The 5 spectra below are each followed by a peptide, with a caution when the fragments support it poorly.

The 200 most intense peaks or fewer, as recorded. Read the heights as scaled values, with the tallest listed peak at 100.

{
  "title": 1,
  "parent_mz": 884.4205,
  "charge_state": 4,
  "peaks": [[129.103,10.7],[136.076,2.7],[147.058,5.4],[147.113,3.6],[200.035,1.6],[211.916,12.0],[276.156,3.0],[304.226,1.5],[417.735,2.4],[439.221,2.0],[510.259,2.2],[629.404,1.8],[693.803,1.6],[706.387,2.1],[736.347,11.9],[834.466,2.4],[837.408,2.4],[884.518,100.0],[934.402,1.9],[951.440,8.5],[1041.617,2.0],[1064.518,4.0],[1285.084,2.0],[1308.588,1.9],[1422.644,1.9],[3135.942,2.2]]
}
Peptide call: KLGGAAHAQPIKLDYC[+71.0371]SNC[+71.0371]NDELNTPEAYEK
How sure: 90%
Assigned peaks: y1 +K = 147.113 | y2 +E = 276.156 | y3 +Y = 439.221 | y4 +A = 510.259 | y6 +PE = 736.347 | y7 +T = 837.408 | y8 +N = 951.440 | y9 +L = 1064.518 | y11 +DE = 1308.588 | y12 +N = 1422.644 | b8 = 706.387 | b9 +Q = 834.466 | b9++ = 417.735 | y1-H2O = 129.103 | y8-NH3 = 934.402 | imm Y = 136.076

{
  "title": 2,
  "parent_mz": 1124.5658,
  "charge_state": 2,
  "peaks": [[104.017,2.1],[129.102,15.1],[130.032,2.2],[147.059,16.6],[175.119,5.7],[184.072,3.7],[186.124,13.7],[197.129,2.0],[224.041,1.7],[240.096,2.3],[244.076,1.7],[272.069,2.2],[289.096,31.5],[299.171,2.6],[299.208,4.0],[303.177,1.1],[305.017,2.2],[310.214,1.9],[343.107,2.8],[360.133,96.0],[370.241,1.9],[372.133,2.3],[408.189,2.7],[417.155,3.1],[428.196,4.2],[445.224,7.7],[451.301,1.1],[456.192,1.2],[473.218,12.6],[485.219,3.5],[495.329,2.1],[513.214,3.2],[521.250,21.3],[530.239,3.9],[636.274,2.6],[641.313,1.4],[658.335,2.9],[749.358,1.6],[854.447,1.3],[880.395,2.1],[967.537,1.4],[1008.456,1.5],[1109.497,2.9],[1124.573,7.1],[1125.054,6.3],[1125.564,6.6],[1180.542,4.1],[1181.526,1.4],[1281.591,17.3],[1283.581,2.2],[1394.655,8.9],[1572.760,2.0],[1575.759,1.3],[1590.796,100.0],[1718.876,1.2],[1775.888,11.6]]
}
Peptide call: C[+71.0371]NALGKPVITATQMLDSMQR
How sure: 90%
Assigned peaks: y1 +R = 175.119 | y2 +Q = 303.177 | y4 +SM = 521.250 | y5 +D = 636.274 | y6 +L = 749.358 | y7 +M = 880.395 | y8 +Q = 1008.456 | y9 +T = 1109.497 | y10 +A = 1180.542 | y11 +T = 1281.591 | y12 +I = 1394.655 | y14 +PV = 1590.796 | y15 +K = 1718.876 | y16 +G = 1775.888 | b2 +C[+71.0371]N = 289.096 | b3 +A = 360.133 | b4 +L = 473.218 | b5 +G = 530.239 | b6 +K = 658.335 | b8 +PV = 854.447 | b9 +I = 967.537 | y14-H2O = 1572.760 | b2-NH3 = 272.069 | b3-NH3 = 343.107 | b4-NH3 = 456.192 | b5-NH3 = 513.214 | b6-NH3 = 641.313 | a1 = 147.059 | a4 = 445.224 | int. GK = 186.124 | int. PV = 197.129 | int. NAL = 299.171 | int. LGK = 299.208 | int. PVI = 310.214 | int. ALGK = 370.241

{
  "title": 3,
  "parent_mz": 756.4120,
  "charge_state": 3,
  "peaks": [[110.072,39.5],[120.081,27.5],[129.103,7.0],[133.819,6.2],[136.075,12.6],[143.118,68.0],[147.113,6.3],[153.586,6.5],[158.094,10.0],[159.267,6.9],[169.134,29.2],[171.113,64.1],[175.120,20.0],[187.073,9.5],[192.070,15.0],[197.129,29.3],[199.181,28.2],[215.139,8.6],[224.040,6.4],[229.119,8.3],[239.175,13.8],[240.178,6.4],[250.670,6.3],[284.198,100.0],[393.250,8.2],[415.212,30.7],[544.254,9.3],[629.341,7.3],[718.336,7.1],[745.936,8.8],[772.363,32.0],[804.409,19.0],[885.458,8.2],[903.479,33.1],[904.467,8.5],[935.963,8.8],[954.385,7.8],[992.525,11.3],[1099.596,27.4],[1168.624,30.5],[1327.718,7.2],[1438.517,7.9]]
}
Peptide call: GLLISAIRDNDPVVFLEHMK
How sure: 90%
Assigned peaks: y1 +K = 147.113 | y3 +HM = 415.212 | y4 +E = 544.254 | y6 +FL = 804.409 | y7 +V = 903.479 | y9 +PV = 1099.596 | y16++ = 935.963 | y17++ +I = 992.525 | b2 +GL = 171.113 | b3 +L = 284.198 | b11 = 1168.624 | y1-H2O = 129.103 | y7-H2O = 885.458 | a2 = 143.118 | int. PV-CO = 169.134 | int. PV = 197.129 | imm H = 110.072 | imm F = 120.081

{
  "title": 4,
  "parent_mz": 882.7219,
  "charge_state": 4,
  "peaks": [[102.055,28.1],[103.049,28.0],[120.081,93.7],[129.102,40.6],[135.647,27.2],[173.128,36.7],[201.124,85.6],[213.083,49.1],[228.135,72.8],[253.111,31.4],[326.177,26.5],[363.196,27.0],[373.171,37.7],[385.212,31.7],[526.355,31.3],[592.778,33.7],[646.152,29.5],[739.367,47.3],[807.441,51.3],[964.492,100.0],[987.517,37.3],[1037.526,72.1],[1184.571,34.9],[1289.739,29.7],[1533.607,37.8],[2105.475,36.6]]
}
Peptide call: VQVEHTITEM[Oxidation]ITGVDIVQTQILVAQGHSLHSK
How sure: 60%
Assigned peaks: y9 = 964.492 | y12 +ILV = 1289.739 | b2 +VQ = 228.135 | b7 = 807.441 | b9 +TE = 1037.526 | b10 +M[Oxidation] = 1184.571 | b10++ = 592.778 | y1-H2O = 129.102 | int. TGVD = 373.171 | int. GVDI = 385.212 | imm E = 102.055

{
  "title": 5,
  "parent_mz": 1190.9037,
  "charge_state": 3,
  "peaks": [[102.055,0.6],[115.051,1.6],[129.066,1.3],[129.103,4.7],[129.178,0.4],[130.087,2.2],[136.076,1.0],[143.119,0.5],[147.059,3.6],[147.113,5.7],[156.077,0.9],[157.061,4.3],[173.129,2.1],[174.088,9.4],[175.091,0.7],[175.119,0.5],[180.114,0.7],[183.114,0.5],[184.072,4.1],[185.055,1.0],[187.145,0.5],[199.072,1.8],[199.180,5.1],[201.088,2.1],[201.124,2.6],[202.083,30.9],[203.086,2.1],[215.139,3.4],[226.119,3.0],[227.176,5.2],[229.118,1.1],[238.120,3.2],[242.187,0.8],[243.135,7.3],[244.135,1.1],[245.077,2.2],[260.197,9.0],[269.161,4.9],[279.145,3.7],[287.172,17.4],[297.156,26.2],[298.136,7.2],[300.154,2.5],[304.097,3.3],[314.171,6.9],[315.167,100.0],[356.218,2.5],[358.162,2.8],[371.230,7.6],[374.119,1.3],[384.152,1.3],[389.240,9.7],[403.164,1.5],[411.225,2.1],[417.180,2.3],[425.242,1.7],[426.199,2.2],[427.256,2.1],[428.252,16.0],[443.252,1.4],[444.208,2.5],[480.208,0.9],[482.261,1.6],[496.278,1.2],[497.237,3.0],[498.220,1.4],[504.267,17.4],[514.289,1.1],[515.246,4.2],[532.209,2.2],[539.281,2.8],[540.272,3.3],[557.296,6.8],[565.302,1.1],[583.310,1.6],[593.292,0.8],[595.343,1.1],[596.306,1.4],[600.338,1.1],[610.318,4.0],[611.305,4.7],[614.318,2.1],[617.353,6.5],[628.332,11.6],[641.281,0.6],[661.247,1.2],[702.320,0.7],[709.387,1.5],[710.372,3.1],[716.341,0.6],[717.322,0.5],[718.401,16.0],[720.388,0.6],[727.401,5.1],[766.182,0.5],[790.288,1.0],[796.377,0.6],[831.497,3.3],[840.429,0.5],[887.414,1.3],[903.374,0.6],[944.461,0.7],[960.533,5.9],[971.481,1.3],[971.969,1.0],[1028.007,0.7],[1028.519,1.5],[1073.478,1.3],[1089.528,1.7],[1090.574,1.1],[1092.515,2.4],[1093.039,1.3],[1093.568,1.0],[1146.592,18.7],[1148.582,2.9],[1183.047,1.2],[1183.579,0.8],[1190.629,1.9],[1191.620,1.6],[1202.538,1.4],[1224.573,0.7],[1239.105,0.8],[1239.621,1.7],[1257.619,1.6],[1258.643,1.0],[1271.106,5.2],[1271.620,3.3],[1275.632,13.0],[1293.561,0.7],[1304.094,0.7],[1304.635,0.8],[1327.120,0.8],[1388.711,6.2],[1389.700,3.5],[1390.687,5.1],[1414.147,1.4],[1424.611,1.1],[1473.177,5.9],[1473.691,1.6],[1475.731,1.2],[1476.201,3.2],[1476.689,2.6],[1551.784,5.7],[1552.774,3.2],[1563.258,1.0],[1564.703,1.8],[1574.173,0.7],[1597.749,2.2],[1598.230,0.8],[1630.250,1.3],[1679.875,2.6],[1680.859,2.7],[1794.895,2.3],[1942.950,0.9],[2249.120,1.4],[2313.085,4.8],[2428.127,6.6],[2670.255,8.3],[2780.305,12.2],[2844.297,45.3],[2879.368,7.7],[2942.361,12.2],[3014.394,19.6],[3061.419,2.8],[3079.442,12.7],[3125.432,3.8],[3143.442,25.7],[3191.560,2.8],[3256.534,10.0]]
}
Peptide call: NSLIEAVC[+71.0371]ELDEELM[+15.9949]DKYLEGEEITIDELK
How sure: 90%
Assigned peaks: y1 +K = 147.113 | y2 +L = 260.197 | y3 +E = 389.240 | y4 +D = 504.267 | y5 +I = 617.353 | y6 +T = 718.401 | y7 +I = 831.497 | y8 +E = 960.533 | y10 +GE = 1146.592 | y11 +E = 1275.632 | y12 +L = 1388.711 | y13 +Y = 1551.784 | y14 +K = 1679.875 | y14++ = 840.429 | y15 +D = 1794.895 | y16++ +M[+15.9949] = 971.481 | y17++ +L = 1028.007 | y18++ +E = 1092.515 | y19 +E = 2313.085 | y20 +D = 2428.127 | y21++ +L = 1271.106 | y22 +E = 2670.255 | y23 +C[+71.0371] = 2844.297 | y25 +AV = 3014.394 | y26 +E = 3143.442 | y27 +I = 3256.534 | b2 +NS = 202.083 | b3 +L = 315.167 | b4 +I = 428.252 | b5 +E = 557.296 | b6 +A = 628.332 | b7 +V = 727.401 | y1-H2O = 129.103 | y1-NH3 = 130.087 | y2-H2O = 242.187 | y3-H2O = 371.230 | y11-H2O = 1257.619 | y19-CH4SO = 2249.120 | y21-CH4SO++ = 1239.105 | y22-NH3++ = 1327.120 | y23-CH4SO = 2780.305 | y23-NH3++ = 1414.147 | y24-CH4SO = 2879.368 | y26-CH4SO = 3079.442 | y26-H2O = 3125.432 | b2-H2O = 184.072 | b2-NH3 = 185.055 | b3-H2O = 297.156 | b3-NH3 = 298.136 | b4-NH3 = 411.225 | b5-H2O = 539.281 | b5-NH3 = 540.272 | b6-H2O = 610.318 | b6-NH3 = 611.305 | b7-H2O = 709.387 | b7-NH3 = 710.372 | a2 = 174.088 | a3 = 287.172 | a6 = 600.338 | int. SL-CO = 173.129 | int. SL-H2O = 183.114 | int. IT-CO = 187.145 | int. LI-CO = 199.180 | int. EA = 201.088 | int. SL = 201.124 | int. IT = 215.139 | int. LI = 227.176 | int. LD = 229.118 | int. IE = 243.135 | int. DE = 245.077 | int. EAV = 300.154 | int. C[+71.0371]E = 304.097 | int. IEA = 314.171 | int. LIE = 356.218 | int. ELD = 358.162 | int. DEE = 374.119 | int. VC[+71.0371]E = 403.164 | int. C[+71.0371]EL = 417.180 | int. LIEA = 427.256 | int. SLIE = 443.252 | int. C[+71.0371]ELD = 532.209 | imm E = 102.055 | imm Y = 136.076 | a2 M+1 = 175.091 | b2 M+1 = 203.086 | y13 M+1 = 1552.774

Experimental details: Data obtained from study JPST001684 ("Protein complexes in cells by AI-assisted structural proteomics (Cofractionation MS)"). The biological material was derived from Bacillus subtilis subsp. subtilis str. 168. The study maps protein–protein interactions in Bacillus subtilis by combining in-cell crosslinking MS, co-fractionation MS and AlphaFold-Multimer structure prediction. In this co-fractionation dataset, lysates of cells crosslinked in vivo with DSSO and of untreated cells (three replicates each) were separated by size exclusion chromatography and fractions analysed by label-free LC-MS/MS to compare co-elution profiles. The proteins had been digested by trypsin. Which instrument? Q Exactive.